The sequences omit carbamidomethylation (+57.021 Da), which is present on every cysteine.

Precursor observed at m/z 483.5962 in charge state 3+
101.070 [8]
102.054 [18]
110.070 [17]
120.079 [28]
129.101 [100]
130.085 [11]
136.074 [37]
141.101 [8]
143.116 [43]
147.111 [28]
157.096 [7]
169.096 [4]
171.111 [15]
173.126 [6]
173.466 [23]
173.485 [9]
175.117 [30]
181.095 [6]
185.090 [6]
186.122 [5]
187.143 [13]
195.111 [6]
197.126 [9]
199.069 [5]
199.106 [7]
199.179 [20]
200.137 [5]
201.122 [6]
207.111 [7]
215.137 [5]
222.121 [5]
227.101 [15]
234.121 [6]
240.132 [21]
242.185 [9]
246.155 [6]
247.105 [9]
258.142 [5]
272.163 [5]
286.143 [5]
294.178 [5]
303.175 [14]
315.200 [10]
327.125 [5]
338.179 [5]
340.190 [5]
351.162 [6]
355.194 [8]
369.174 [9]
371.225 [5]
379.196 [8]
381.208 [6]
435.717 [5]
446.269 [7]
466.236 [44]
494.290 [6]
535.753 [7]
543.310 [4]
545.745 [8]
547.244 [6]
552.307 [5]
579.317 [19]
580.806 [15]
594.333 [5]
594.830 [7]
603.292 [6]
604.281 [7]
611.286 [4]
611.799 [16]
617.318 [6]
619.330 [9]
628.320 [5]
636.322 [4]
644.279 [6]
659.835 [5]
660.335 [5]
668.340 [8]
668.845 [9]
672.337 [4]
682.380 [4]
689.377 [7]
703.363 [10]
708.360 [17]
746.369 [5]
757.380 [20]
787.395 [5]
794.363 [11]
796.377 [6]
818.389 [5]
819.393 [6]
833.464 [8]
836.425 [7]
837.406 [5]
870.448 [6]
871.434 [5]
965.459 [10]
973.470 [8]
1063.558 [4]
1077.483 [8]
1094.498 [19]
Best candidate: ILKEEQELYQR - confident
Chemical formula: C64H105N17O21 | Explained intensity: 29% | Bond coverage: 10 of 10 | Measured neutral mass: 1447.767 Da
Marked peaks: 101.070 = Imm-Q, 102.054 = Imm-E, 136.074 = Imm-Y, 175.117 = y1, 199.179 = a2, 303.175 = y2, 371.225 = internal LKE, 466.236 = y3, 579.317 = y4, 603.292 = y9-NH3 2+, 611.799 = y9 2+, 659.835 = y10-NH3 2+, 660.335 = y10-NH3 2+ iso1, 668.340 = y10 2+, 668.845 = y10 2+ iso1, 708.360 = y5, 819.393 = y6-NH3, 836.425 = y6, 870.448 = b7, 965.459 = y7, 1077.483 = y8-NH3, 1094.498 = y8

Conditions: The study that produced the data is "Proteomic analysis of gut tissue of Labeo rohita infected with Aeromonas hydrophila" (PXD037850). Taxonomy: Labeo rohita. Protease for the digest: trypsin. Instrument and fragmentation method: Orbitrap Fusion, HCD.